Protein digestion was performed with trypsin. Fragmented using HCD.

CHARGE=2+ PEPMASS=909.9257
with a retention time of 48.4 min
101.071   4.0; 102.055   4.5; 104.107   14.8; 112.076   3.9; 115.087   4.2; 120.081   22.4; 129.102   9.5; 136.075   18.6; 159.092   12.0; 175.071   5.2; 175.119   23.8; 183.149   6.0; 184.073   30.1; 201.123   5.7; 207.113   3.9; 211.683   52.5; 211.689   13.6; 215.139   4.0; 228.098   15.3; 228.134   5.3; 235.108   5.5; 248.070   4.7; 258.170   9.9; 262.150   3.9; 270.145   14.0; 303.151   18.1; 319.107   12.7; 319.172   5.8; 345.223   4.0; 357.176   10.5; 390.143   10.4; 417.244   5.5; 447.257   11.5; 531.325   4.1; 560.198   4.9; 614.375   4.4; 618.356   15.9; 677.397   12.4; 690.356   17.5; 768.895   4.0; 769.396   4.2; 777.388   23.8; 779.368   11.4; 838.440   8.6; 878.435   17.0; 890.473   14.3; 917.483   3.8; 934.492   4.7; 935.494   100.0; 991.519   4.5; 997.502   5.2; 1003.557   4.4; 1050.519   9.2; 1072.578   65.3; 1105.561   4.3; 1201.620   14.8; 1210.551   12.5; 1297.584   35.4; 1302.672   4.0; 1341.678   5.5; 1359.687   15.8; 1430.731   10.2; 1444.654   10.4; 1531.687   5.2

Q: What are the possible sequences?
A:
1. SSLSFSC(+57.02)DPGYSLVGSR [90%]

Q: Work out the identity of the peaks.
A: 120.081: imm F | 136.075: imm Y | 175.071: b2 | 175.119: y1 | 262.150: y2 | 270.145: b3-H2O | 319.172: y3 | 357.176: b4-H2O | 531.325: y5 | 618.356: y6 | 838.440: y8 | 917.483: y9-H2O | 935.494: y9 | 1050.519: y10 | 1210.551: y11 | 1297.584: y12 | 1444.654: y13 | 1531.687: y14

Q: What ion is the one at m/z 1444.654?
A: Ion: y13. m/z: 1444.654. Corresponds to the last 13 residues (FSCDPGYSLVGSR), charge 1+.

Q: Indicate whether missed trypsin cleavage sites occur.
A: No site was missed.

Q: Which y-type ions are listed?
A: y1, y2, y3, y5, y6, y8, y9, y10, y11, y12, y13 and y14.